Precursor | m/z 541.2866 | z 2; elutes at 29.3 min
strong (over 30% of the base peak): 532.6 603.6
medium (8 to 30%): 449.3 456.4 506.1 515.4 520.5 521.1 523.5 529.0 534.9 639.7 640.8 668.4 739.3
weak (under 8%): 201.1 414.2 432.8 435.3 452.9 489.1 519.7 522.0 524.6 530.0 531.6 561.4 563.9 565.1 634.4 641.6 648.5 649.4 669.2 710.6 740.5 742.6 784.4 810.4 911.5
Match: GLTAAFSTWK (very strong, 99%)
Modified residues: none | Elemental formula: C51H76N12O14 | Calculated monoisotopic mass: 1080.5604 Da | Order taken from the database: G1-L2, S7-K10
Identified fragments: p-H2O 2+ = 532.6, y4 = 521.1, y8 2+ = 456.4, y5 = 668.4, y6 = 739.3, y4 13C = 522.0, y8 = 911.5, b5 = 414.2, y7 = 810.4, b6 = 561.4, y6 13C = 740.5, y5 13C = 669.2

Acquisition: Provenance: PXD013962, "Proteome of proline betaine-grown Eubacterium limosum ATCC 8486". Biological source: Eubacterium limosum. Sample conditions: strain: ATCC 8486; material: cells; medium: defined medium with 50 mM proline betaine; treatment: growth substrate proline betaine. The protease here was trypsin. Tandem mass spectra were obtained on Orbitrap Fusion. Expect fragment mass errors of up to 0.5 m/z.